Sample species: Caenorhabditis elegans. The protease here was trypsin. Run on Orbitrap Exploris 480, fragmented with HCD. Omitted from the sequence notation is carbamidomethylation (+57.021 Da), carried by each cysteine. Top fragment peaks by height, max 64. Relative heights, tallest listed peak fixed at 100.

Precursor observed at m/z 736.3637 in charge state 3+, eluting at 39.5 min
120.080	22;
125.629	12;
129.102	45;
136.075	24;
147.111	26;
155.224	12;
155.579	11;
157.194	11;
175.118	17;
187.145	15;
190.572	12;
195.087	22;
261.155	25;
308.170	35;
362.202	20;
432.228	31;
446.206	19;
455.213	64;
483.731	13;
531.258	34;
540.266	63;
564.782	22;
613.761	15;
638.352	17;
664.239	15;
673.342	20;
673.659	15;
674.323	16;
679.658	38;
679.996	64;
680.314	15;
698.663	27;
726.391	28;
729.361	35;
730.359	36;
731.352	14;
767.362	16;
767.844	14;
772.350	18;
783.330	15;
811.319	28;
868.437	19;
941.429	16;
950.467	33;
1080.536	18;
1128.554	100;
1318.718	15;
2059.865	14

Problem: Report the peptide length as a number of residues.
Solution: A total of 19 residues.

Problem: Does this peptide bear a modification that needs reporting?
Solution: Modifications to report: none.

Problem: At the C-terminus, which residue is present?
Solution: Lysine, symbol K.

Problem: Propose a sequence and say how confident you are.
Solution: IGHGTFLHTDPYTEYLTNK (99%)

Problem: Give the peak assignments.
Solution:
y1: 147.111
y2: 261.155
y3: 362.202
y5: 638.352
y7: 868.437
y9: 1128.554
y9²⁺: 564.782
y17³⁺: 679.658
y18³⁺: 698.663
b3: 308.170
b7: 726.391
b8²⁺: 432.228
b10²⁺: 540.266
y1-H2O: 129.102
b10-H2O²⁺: 531.258
prec-H2O³⁺: 730.359
int. GH: 195.087
int. PYTEYL: 767.362
imm F: 120.080
imm Y: 136.075
y17³⁺ M+1: 679.996